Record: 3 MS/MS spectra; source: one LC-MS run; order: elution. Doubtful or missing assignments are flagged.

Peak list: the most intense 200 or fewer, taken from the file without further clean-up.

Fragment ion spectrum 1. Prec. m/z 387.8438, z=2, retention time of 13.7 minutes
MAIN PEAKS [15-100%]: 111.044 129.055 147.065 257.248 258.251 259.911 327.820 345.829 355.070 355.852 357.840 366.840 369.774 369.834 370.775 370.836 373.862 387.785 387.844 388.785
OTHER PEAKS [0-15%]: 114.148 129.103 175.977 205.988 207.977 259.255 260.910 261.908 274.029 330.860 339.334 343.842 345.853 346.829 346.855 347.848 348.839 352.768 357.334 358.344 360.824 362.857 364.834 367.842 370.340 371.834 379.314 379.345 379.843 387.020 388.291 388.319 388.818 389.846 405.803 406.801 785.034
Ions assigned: none
Sequences that fit: none found

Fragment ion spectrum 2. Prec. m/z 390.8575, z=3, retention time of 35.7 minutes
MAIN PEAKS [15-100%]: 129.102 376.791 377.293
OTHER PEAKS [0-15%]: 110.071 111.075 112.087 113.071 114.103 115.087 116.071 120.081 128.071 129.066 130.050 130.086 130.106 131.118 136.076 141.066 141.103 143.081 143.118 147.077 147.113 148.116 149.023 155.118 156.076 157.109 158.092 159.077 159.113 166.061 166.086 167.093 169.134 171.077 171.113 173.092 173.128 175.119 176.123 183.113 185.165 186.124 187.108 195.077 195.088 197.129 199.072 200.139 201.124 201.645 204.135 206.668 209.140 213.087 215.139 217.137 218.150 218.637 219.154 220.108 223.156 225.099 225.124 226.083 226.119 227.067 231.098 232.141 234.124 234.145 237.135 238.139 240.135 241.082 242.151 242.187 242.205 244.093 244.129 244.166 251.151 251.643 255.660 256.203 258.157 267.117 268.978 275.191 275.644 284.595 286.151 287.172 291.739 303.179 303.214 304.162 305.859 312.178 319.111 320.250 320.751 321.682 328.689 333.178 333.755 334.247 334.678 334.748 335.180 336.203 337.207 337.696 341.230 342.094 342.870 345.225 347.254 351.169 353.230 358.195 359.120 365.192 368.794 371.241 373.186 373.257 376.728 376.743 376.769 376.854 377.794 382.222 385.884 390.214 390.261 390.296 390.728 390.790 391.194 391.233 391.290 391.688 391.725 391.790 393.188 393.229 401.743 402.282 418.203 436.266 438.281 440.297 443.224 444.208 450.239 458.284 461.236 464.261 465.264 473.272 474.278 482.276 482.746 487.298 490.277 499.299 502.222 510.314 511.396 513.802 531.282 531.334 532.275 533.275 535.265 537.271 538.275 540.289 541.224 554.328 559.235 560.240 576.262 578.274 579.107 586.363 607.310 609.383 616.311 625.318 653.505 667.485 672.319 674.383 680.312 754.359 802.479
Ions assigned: 110.071 immonium H, 111.075 immonium H isotope, 129.102 y1-H2O, 130.086 y1-NH3, 130.106 y1-H2O isotope, 147.113 y1, 148.116 y1 isotope, 167.093 y3++, 200.139 y2-H2O, 201.124 y2-NH3, 209.140 a2, 218.150 y2, 219.154 y2 isotope, 237.135 b2, 238.139 b2 isotope, 333.178 y3, 336.203 b3, 337.207 b3 isotope, 436.266 a4, 443.224 y4-H2O, 444.208 y4-NH3, 461.236 y4, 464.261 b4, 465.264 b4 isotope, 559.235 y5-NH3, 560.240 y5-NH3 isotope, 576.262 y5, 578.274 b5-NH3
Sequences that fit:
1. VHVQMDQDAK (confidence 95%)

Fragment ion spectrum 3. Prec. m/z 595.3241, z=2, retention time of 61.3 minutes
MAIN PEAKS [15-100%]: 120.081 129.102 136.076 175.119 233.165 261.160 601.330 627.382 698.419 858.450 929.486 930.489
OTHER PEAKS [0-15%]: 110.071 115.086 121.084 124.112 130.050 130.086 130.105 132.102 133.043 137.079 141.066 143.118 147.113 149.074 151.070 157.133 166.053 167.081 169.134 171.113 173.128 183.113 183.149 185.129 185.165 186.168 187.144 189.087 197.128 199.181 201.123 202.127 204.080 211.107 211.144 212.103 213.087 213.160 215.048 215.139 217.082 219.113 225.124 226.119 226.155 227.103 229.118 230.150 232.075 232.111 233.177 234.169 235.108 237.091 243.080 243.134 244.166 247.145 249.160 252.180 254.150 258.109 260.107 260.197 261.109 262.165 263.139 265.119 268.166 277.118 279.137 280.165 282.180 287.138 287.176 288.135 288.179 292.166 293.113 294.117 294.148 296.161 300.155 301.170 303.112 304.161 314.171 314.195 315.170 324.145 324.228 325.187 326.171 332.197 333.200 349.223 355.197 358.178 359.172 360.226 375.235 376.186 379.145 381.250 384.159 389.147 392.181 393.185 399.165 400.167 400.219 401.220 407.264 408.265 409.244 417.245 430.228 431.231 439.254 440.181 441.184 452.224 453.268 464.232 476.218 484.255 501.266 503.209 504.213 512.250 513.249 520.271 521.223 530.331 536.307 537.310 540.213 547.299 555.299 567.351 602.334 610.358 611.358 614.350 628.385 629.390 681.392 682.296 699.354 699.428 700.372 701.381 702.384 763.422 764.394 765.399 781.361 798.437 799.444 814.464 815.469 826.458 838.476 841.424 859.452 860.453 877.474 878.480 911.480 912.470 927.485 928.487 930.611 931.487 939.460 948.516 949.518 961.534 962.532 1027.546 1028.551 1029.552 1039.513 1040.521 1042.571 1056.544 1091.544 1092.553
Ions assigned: 120.081 immonium F, 121.084 immonium F isotope, 133.043 immonium C(cam), 157.133 int IA-CO, 175.119 y1, 183.149 int PL-CO, 185.129 int IA, 204.080 int AC(cam)-CO, 211.144 int PL, 215.139 int LE-CO, 225.124 int LE-H2O, 232.075 int AC(cam), 233.165 a2, 234.169 a2 isotope, 243.134 int LE, 261.160 b2, 262.165 b2 isotope, 282.180 int APL, 287.138 y2-NH3, 303.112 int AC(cam)A, 304.161 y2, 314.195 y5++, 324.228 int PLL, 332.197 b3, 333.200 b3 isotope, 400.167 int AC(cam)AP, 400.219 y3-NH3, 417.245 y3, 453.268 int PLLE, 530.331 y4, 610.358 y5-NH3, 611.358 y5-NH3 isotope, 627.382 y5, 628.385 y5 isotope, 629.390 y5 2nd isotope, 681.392 y6-NH3, 698.419 y6, 699.428 y6 isotope, 841.424 y7-NH3, 858.450 y7, 859.452 y7 isotope, 860.453 y7 2nd isotope, 911.480 y8-H2O, 929.486 y8, 930.489 y8 isotope, 931.487 y8 2nd isotope, 1042.571 y9
Sequences that fit:
1. FIAC(cam)APLLER (confidence 98%)
Probably co-isolated: MQEVYEFLK, 2+, precursor 593.79. Ions: 147.113 y1, 260.107 b2, 260.197 y2, 389.147 b3, 407.264 y3, 536.307 y4, 798.437 y6, 927.485 y7

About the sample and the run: The peptides come from proteins digested with trypsin. Peptides were fragmented with HCD and the spectra were recorded on Orbitrap Exploris 480.